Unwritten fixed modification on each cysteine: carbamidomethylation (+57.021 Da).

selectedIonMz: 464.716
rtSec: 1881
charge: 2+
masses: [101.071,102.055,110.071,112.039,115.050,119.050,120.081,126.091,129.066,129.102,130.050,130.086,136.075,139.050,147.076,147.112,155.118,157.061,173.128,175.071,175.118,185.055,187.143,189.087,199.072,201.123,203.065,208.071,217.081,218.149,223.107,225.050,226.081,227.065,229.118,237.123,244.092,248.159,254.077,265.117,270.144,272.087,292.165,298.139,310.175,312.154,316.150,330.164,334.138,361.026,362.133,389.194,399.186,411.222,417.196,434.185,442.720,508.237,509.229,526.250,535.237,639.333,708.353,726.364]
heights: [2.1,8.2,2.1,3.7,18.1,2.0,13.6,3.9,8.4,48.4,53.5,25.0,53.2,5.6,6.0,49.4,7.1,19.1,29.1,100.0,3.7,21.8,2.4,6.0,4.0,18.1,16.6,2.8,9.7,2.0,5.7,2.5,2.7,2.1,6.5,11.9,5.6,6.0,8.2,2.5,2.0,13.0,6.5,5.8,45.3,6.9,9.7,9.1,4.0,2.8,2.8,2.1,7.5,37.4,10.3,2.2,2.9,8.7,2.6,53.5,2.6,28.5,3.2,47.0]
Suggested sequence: DSSLDTYK
Probability correct: 99%
Also possible: none
Share of listed intensity explained: 75%
Bonds covered: 6 of 7
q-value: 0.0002
Protein: Uncharacterized protein TP-0789 domain-containing protein (HMPREF9195_00402, A0AA87NRQ3)
Residues: 138-145
Measured neutral mass: 927.417 Da
Assignments: {"y1 +K": 147.112, "y2 +Y": 310.175, "y3 +T": 411.222, "y4 +D": 526.250, "y5 +L": 639.333, "y6 +S": 726.364, "b2 +DS": 203.065, "y1-H2O": 129.102, "y1-NH3": 130.086, "y2-H2O": 292.165, "y4-H2O": 508.237, "y6-H2O": 708.353, "b2-H2O": 185.055, "b3-H2O": 272.087, "a2": 175.071, "internal SL-CO": 173.128, "internal DT-CO": 189.087, "internal DT-H2O": 199.072, "internal SL": 201.123, "internal DT": 217.081, "internal LD": 229.118, "internal TY-CO": 237.123, "internal TY": 265.117, "internal SLD-H2O": 298.139, "internal LDT-H2O": 312.154, "internal SLD": 316.150, "internal LDT": 330.164, "internal SLDT": 417.196, "Imm-Y": 136.075}

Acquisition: Conditions of this sample: material: cell pellet. Cleaved with trypsin. The spectra were recorded on Q Exactive.